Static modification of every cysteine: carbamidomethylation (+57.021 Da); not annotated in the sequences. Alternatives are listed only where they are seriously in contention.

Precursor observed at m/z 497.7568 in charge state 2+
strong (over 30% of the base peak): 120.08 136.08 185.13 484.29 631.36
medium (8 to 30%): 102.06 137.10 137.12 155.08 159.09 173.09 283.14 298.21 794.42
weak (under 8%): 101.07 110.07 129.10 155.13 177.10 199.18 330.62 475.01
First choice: EAYFWLR(+10)
How sure: 99%
Elemental formula: C43[13C]6H65N7[15N]4O11; Calculated monoisotopic mass: 993.4948 Da; Share of listed intensity explained: 80%; Protein match: Dolichyl-diphosphooligosaccharide--protein glycosyltransferase subunit STT3B (STT3B, Q8TCJ2); Residues: 586-592; Neutral mass: 993.499 Da; Order taken from the database: E1-A2
Peak assignments:
  185.13 y1
  298.21 y2
  484.29 y3
  631.36 y4
  794.42 y5
  102.06 a1
  173.09 a2
  120.08 imm. F
  136.08 imm. Y
  159.09 imm. W

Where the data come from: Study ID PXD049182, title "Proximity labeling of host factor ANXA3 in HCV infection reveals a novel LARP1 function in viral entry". Experimental condition: organism: Homo sapiens; hepatitis C virus; strain: Huh7.5; material: cell lysate streptavidin pull-down; extract: biotinylated proteins, streptavidin enrichment, in-gel trypsin digest. enzyme=trypsin. The mass spectrometer used was Q Exactive, with HCD as the fragmentation method.